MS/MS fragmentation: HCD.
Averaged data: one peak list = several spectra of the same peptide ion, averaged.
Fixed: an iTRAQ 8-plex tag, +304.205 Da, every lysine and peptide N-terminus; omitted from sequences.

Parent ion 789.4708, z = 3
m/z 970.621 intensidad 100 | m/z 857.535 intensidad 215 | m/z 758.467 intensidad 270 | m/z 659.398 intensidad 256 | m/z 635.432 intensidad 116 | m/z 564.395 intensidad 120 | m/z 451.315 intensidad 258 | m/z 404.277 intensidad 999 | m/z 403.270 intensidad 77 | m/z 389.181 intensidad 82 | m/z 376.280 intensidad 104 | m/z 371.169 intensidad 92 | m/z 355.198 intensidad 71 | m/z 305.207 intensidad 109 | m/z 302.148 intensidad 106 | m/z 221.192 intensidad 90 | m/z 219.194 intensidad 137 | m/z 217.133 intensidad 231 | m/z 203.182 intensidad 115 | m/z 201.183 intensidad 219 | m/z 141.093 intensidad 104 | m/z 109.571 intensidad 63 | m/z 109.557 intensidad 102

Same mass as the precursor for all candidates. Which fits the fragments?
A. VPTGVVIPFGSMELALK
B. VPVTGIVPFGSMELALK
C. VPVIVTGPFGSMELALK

A
Matched b and y ions: 8 for A, 6 for B and 5 for C.

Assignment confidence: near certain
Labelled peaks:
404.277 → b1
758.467 → b5
451.315 → y1
659.398 → b4
857.535 → b6
564.395 → y2
635.432 → y3
305.207 → intact tag
302.148 → int PFG
376.280 → a1
970.621 → b7
389.181 → int PFGS
355.198 → int PTGV